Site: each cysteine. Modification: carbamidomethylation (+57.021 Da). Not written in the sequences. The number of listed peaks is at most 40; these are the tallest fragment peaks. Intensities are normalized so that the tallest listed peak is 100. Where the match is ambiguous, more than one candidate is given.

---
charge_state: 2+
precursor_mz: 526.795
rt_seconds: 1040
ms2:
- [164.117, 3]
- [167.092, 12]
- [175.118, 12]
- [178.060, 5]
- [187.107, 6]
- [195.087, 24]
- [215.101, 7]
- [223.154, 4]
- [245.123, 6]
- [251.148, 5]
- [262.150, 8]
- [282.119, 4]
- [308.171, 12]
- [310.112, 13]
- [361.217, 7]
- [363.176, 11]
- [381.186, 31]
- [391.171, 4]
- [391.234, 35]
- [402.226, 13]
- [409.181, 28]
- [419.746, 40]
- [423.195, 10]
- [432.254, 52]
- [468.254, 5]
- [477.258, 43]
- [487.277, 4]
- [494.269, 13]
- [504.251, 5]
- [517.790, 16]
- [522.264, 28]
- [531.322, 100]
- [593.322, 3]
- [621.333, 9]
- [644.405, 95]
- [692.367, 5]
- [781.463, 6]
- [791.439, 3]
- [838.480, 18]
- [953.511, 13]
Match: VDGHLVAVSR, confident, 99%
Modified residues: none | Precursor neutral mass: 1051.575 Da | Order not shown by the fragments: none
Explained peaks: internal-GH-CO at 167.092; y1 at 175.118; a2 at 187.107; internal-GH at 195.087; b2 at 215.101; internal-HL-CO at 223.154; y2-NH3 at 245.123; internal-HL at 251.148; y2 at 262.150; internal-GHL at 308.171; internal-DGH at 310.112; y3 at 361.217; a4 at 381.186; b4-H2O at 391.171; y7++ at 391.234; b4 at 409.181; y8++ at 419.746; internal-DGHL at 423.195; y4 at 432.254; y9-H2O++ at 468.254; y9++ at 477.258; a5 at 494.269; b5-H2O at 504.251; parent-H2O++ at 517.790; b5 at 522.264; y5 at 531.322; b6 at 621.333; y6 at 644.405; b7 at 692.367; y7 at 781.463; b8 at 791.439; y8 at 838.480; y9 at 953.511

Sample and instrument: Digestion protease: trypsin. Fragmentation by HCD; spectra measured on Orbitrap Exploris 480.